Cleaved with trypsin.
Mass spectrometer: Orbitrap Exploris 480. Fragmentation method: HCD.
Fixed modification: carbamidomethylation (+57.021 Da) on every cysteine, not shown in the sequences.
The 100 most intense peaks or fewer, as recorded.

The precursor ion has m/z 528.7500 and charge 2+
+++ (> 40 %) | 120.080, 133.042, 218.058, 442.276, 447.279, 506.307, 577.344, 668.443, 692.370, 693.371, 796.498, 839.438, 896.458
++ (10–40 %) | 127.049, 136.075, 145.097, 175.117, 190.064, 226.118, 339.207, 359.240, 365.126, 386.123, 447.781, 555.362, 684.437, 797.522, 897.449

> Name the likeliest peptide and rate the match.
CGFDAFALR - 99%

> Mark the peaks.
- 120.080: imm. F
- 133.042: a1
- 175.117: y1
- 190.064: a2
- 218.058: b2
- 359.240: y3
- 365.126: b3
- 506.307: y4
- 577.344: y5
- 692.370: y6
- 693.371: y6 isotope
- 839.438: y7
- 896.458: y8

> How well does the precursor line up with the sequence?
Compared with the calculated m/z (528.7502), the error amounts to -0.4 ppm.

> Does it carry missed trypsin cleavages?
Zero missed sites.

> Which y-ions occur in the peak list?
y1, y3, y4, y5, y6, y7 and y8.